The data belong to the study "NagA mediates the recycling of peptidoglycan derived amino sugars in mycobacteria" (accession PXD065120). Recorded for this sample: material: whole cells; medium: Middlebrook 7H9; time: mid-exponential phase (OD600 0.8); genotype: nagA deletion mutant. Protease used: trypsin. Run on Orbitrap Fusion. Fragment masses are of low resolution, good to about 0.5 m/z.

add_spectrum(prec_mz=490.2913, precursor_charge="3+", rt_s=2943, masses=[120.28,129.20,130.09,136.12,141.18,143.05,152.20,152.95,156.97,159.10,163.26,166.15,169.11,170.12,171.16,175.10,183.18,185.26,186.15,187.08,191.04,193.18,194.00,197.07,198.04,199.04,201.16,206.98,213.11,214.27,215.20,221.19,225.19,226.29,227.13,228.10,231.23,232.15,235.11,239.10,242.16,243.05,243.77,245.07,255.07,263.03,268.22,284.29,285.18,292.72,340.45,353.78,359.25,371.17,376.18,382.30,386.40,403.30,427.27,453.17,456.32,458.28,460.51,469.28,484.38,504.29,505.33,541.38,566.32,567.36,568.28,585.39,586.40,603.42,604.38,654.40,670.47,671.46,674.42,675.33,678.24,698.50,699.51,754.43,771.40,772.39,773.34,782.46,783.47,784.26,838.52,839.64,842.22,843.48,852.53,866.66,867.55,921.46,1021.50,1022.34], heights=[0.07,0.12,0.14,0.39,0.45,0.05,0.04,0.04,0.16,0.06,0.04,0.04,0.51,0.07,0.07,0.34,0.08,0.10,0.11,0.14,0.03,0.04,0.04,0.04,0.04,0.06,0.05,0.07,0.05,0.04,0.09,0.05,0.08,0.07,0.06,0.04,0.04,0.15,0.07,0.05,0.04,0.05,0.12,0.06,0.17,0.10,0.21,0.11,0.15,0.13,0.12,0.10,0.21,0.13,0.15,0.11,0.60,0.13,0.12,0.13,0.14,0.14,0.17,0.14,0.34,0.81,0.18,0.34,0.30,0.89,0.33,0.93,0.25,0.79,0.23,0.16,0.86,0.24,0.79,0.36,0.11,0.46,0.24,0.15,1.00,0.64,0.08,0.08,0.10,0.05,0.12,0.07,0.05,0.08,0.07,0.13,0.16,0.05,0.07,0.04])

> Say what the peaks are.
ion	m/z
y1	175.10
y3	376.18
y4	504.29
y5	603.42
y6	674.42
y7	771.40
y7++	386.40
b3	371.17
b3++	186.15
b4	484.38
b5	585.39
b6	698.50
b8	866.66
y3-NH3	359.25
y7-NH3	754.43
y8-NH3	867.55
b5-H2O	567.36
a1	129.20
a4	456.32
y4 iso1	505.33
b5-H2O iso1	568.28
b5 iso1	586.40
y6 iso1	675.33
b6 iso1	699.51
y7 iso1	772.39

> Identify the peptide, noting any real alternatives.
RITLTLPAVQNSR
Confidence in the match: 99%
Alternatives: none in contention

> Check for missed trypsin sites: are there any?
The missed-cleavage count is 1, with no cut after R1.

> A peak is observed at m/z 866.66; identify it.
m/z 866.66 is b8: the first 8 residues (RITLTLPA), charge 1+.

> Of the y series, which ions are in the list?
y1, y3, y4, y5, y6 and y7.

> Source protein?
6-phosphogluconolactonase (pgl, A0QWX6), residues 182 to 194.